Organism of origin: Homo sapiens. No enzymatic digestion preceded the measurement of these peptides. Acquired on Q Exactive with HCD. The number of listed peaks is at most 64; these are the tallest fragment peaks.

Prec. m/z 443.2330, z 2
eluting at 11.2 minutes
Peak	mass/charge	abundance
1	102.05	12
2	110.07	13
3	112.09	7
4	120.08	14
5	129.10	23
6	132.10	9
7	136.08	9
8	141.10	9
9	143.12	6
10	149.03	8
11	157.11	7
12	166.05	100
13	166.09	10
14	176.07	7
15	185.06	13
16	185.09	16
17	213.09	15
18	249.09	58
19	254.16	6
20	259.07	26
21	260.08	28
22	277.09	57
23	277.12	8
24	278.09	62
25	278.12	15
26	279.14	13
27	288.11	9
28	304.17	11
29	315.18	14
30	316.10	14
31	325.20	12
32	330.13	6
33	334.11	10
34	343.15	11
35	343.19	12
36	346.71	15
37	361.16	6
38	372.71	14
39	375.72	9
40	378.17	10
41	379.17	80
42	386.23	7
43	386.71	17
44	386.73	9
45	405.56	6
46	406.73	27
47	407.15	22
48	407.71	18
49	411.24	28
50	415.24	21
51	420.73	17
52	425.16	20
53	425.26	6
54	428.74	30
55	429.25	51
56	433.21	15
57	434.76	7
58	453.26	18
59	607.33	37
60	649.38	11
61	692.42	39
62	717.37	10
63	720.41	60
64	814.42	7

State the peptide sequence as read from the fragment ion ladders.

The 2+ precursor at m/z 443.2330 corresponds to a neutral mass of 884.451 Da.

The y series is read from the C-terminus and starts from water plus a proton (19.018):
y1 166.05: +147.03 = M(+15.99)
y2 279.14: +113.09 = L/I
y4 433.21: +154.07 = a gap consistent with G + P
y6 717.37: +284.16 = a gap consistent with Q + R
y7 814.42: +97.05 = P
Between the last y ion and the whole peptide (MH+): 71.04 = A

The b series goes from the N-terminus, and its starting value is a proton (1.007):
b ion 325.20: +324.19 = a gap, left open
b ion 453.26: +128.06 = Q
b ion 607.33: +154.07 = a gap consistent with G + P
b ion 720.41: +113.08 = L/I
Remaining mass between the last b ion and MH+ - H2O: 147.04 = M(+15.99)

Given the precursor mass, the b ion at 325.20 and the y ion at 717.37 break bonds that are 156.10 apart: R

The steps fix APRQ<gap 154.07>LM[+15.9949], where a mass stands for residues that they leave open. L stands for leucine or isoleucine, which have the same mass.

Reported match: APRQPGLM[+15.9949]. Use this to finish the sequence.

154.07 = PG (calculated 154.074)
The whole peptide comes to 884.454 Da, against 884.451 measured.

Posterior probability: 0.99
Assigned peaks: 102.05 (y1-CH4SO), 112.09 (R-NH3 immonium), 141.10 (a2), 166.05 (y1), 279.14 (y2), 304.17 (b6^2), 325.20 (b3), 375.72 (y7-CH4SO^2), 407.71 (y7^2), 411.24 (prec-CH4SO^2), 425.26 (a4), 433.21 (y4), 453.26 (b4), 607.33 (b6), 649.38 (internal PRQPGL), 692.42 (a7), 717.37 (y6), 720.41 (b7), 814.42 (y7)